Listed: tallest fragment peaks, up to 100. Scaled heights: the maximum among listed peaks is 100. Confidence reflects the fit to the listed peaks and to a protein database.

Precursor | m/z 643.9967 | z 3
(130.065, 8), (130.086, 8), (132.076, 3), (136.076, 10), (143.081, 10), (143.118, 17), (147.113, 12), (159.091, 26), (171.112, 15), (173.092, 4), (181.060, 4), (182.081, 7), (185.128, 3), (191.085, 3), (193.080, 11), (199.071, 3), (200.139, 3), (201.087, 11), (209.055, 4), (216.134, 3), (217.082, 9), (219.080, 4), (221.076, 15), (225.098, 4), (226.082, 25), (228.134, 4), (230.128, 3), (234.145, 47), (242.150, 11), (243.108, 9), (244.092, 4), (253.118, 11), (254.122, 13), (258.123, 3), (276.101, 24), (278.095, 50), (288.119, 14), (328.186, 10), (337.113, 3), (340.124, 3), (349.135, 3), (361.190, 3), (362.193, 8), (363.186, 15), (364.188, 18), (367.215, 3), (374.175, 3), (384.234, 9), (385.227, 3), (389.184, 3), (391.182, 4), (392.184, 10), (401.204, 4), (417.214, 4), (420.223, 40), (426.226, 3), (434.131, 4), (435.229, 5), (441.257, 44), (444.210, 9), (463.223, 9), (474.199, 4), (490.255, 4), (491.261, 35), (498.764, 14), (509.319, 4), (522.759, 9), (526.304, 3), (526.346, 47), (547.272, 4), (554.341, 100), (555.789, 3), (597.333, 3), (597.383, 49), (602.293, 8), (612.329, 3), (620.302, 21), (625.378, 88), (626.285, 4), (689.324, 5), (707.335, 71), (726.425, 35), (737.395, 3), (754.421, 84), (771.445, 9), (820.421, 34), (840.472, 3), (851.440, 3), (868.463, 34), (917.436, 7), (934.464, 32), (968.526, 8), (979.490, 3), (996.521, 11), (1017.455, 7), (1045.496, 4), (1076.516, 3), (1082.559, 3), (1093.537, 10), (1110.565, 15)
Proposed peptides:
#1 RVGAGLAENQNLSEAWSK (confidence 0.99)
Calculated monoisotopic mass: 1928.9704 Da; Error: -1.1 ppm; Intensity explained: 77%; Backbone bonds with an ion: 14 of 17; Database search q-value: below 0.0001; Protein's organism: Cajanus cajan; Observed mass: 1928.968 Da; Order taken from the database: R1-A4
Fragment assignments:
ion	m/z
y1-NH3	130.086
int(GL-CO)	143.118
y1	147.113
W immonium	159.091
int(GL)	171.112
int(AE-CO)	173.092
int(LA)	185.128
int(SE-H2O)	199.071
int(NL-CO)	200.139
int(AE)	201.087
y2-H2O	216.134
int(SE)	217.082
int(EN-H2O)	226.082
int(NL)	228.134
int(AW-CO)	230.128
y2	234.145
int(AGL)	242.150
int(NQ)	243.108
int(EN)	244.092
int(AW)	258.123
int(SEA)	288.119
b4	384.234
int(LSEA)	401.204
y3	420.223
b9-NH3++	426.226
b5	441.257
int(NLSE)	444.210
int(SEAW)	474.199
b10-NH3++	490.255
y4	491.261
b10++	498.764
y9-H2O++	522.759
a6	526.346
b11-NH3++	547.272
b6	554.341
b11++	555.789
a7	597.383
y5-H2O	602.293
b12++	612.329
y5	620.302
b7	625.378
y6-H2O	689.324
y6	707.335
a8	726.425
b8-NH3	737.395
b8	754.421
y7	820.421
a9	840.472
b9-NH3	851.440
b9	868.463
y8-NH3	917.436
y8	934.464
a10	968.526
b10-NH3	979.490
b10	996.521
y9-NH3	1045.496
b11-NH3	1093.537
b11	1110.565

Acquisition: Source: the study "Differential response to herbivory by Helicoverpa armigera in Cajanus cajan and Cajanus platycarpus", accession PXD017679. The material is from Cajanus cajan. Sample conditions: material: leaf. The protein sample was treated with trypsin for digestion. The data come from Q Exactive HF.